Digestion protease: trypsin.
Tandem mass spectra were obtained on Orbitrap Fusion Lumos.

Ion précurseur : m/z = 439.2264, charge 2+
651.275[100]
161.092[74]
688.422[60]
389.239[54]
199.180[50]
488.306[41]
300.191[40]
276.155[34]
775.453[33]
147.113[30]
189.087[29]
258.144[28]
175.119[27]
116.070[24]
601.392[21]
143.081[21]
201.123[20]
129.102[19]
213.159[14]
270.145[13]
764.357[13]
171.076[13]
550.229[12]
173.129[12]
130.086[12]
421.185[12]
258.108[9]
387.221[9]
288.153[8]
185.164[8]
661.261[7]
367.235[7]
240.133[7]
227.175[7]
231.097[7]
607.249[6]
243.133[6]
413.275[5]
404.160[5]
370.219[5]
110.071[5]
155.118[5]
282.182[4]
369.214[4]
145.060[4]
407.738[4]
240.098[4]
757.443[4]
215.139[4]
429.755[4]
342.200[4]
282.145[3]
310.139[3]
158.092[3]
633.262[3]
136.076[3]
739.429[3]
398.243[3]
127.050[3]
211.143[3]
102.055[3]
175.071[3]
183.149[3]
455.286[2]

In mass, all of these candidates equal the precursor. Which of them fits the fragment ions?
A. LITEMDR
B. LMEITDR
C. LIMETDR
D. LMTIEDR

Option A: LITEMDR.

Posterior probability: 95%
Peak assignments: y5 at 651.275; a2 at 199.180; y1 at 175.119; y6 at 764.357; y4 at 550.229; y3 at 421.185; b2 at 227.175; y3-17 at 404.160; y1-17 at 158.092; y5-18 at 633.262; immonium E at 102.055
Probable co-eluting peptide: TSSLVLEK [z=2] - y1 at 147.113; b2 at 189.087; y2 at 276.155; y3 at 389.239; y4 at 488.306; y5 at 601.392; y6 at 688.422; y7 at 775.453